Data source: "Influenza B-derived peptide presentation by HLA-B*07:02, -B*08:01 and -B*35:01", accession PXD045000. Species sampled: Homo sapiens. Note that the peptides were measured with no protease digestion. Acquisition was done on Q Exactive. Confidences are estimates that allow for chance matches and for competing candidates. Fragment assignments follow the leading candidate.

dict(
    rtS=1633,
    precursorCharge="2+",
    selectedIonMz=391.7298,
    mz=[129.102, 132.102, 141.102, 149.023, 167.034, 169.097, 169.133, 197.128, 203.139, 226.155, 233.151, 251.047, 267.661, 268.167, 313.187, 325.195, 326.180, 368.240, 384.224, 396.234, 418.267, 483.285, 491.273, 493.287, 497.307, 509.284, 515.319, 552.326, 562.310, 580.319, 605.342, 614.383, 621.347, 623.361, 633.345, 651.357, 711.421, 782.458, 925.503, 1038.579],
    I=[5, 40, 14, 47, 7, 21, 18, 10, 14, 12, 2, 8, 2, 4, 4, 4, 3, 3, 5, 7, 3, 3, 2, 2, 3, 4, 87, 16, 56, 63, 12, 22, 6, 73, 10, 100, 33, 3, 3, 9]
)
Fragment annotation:
y1: 132.102
y2: 203.139
y7: 711.421
b2: 169.097
b3: 325.195
b4: 396.234
b5: 493.287
b6: 580.319
b7: 651.357
b7++: 326.180
b6-H2O: 562.310
b7-H2O: 633.345
a2: 141.102
a4: 368.240
a6: 552.326
a7: 623.361
internal-PRAPS: 509.284
Putative IDs: {"APRAPSAL": "99%"}
Modified residues: none
Formula: C34H59N11O10
Intensity explained: 63%
Bonds covered: 7 of 7
Source protein: Cyclic AMP-responsive element-binding protein 3-like protein 2 (CREB3L2, Q70SY1)
Stretches of unproven order: none